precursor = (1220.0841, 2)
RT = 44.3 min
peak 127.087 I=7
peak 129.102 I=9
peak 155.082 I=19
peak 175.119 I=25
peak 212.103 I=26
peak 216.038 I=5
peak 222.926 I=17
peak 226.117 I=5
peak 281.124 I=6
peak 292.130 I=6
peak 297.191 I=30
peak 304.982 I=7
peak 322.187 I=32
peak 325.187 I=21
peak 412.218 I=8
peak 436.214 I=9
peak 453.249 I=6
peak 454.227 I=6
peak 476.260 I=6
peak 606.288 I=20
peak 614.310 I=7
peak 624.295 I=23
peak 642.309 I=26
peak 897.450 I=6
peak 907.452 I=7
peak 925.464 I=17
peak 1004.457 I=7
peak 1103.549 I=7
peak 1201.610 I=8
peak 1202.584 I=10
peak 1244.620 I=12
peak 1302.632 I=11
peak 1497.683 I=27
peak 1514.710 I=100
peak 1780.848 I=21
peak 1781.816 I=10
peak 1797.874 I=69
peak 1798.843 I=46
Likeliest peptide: GPGLSTEPSVPDAQVSTRPSQSAGN
Est. probability: 0.90
Could also be: nothing close
Molecular formula: C100H163N31O40; Precursor mass error: -5.6 ppm; Bonds covered: 8 of 24; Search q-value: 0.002; Source protein: 28S rRNA (cytosine-C(5))-methyltransferase (Nop2, Q922K7); Position in protein: 641-665; Organism: Mus musculus; Neutral mass: 2438.154 Da
Peak labels: 1103.55 (y11); 1302.63 (y13); 1514.71 (y15); 1797.87 (y18); 155.08 (b2); 212.10 (b3); 325.19 (b4); 412.22 (b5); 642.31 (b7); 925.46 (b10); 1497.68 (y15-NH3); 1780.85 (y18-NH3); 624.30 (b7-H2O); 907.45 (b10-H2O); 127.09 (a2); 297.19 (a4); 614.31 (a7)

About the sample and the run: Sample organism: Mus musculus. Experimental condition: material: male germ cells; fraction: fraction 1. Protein digestion was performed with trypsin. Data were collected with HCD fragmentation on Q Exactive HF.